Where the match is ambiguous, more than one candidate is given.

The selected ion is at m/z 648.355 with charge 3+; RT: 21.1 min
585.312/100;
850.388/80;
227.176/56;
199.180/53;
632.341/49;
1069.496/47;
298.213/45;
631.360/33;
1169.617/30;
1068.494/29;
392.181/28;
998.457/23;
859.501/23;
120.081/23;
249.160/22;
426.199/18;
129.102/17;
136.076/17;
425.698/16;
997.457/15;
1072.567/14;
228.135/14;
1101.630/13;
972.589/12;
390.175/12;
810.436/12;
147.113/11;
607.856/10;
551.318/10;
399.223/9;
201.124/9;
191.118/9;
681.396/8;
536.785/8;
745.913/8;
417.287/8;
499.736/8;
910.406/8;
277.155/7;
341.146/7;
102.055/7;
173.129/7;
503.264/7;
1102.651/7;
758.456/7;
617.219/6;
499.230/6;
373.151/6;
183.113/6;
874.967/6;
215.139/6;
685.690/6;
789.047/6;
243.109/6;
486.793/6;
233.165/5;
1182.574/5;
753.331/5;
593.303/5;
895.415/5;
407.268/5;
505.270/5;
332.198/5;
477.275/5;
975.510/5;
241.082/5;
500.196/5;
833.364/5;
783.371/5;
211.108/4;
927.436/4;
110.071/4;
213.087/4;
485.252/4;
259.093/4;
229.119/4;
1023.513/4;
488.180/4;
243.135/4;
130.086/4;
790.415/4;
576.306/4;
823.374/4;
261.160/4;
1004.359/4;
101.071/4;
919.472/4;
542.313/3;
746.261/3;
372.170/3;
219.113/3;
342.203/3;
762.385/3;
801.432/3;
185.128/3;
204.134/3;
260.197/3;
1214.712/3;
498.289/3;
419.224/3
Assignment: LYDILGVPPGASENELKK
Confidence: 90%
Modified residues: none | Molecular formula: C88H143N21O28 | Matched intensity: 24% | Cleavages seen: 7 of 17 | Source protein: DnaJ homolog subfamily A member 2 (DNAJA2, O60884) | Protein positions: 9-26 | Taxon: Homo sapiens | Neutral mass: 1942.043 Da
Peak labels: Imm-E at 102.055, y_1-H2O at 129.102, y_1-NH3 at 130.086, Imm-Y at 136.076, y_1 at 147.113, a_2 at 249.160, b_2 at 277.155, int DIL at 342.203, b_3 at 392.181, int DILG at 399.223, b_4 at 505.270, y_10++ at 536.785, y_11-H2O++ at 576.306, y_11++ at 585.312, y_9 at 975.510, y_10 at 1072.567, y_11 at 1169.617

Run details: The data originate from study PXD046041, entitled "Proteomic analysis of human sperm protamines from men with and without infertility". Sample source (organism): Homo sapiens. Sample details: material: sperm; extract: acid-extracted protamines, gel bands of protamine 1 and 2. The enzyme used for digestion was trypsin. Analysis was carried out on Orbitrap Fusion Lumos.